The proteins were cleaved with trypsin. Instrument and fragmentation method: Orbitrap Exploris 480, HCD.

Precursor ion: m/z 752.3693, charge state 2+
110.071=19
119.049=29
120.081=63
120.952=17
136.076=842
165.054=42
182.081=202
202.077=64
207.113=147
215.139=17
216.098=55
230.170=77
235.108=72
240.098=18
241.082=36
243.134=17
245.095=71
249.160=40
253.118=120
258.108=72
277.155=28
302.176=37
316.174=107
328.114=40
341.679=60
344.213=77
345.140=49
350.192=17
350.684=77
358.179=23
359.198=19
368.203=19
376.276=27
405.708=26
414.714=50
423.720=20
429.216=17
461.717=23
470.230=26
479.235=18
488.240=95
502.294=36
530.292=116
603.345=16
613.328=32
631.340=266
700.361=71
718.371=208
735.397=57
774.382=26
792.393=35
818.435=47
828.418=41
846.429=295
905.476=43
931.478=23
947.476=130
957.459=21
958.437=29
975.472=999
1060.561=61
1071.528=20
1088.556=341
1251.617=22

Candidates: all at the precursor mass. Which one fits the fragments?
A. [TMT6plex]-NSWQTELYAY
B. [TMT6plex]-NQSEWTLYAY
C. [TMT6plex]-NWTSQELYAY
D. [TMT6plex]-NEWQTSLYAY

Best fit: C
Number of matched b and y ions: 7 for A, 6 for B, 10 for C and 6 for D.

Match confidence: 0.99
Ions assigned: y1 at 182.081, y2 at 253.118, b1 at 344.213, b2 at 530.292, b3 at 631.340, b4 at 718.371, b5 at 846.429, b6 at 975.472, b7 at 1088.556, b8 at 1251.617, y2-H2O at 235.108, b3-H2O at 613.328, b4-H2O at 700.361, b5-H2O at 828.418, b6-H2O at 957.459, b6-NH3 at 958.437, b7-NH3 at 1071.528, a2 at 502.294, a3 at 603.345, a5 at 818.435, a6 at 947.476, a7 at 1060.561, int EL-CO at 215.139, int SQ at 216.098, int QE-H2O at 240.098, int EL at 243.134, int LY-CO at 249.160, int QE at 258.108, int LY at 277.155, int SQE at 345.140, immonium Y at 136.076, tag ion at 230.170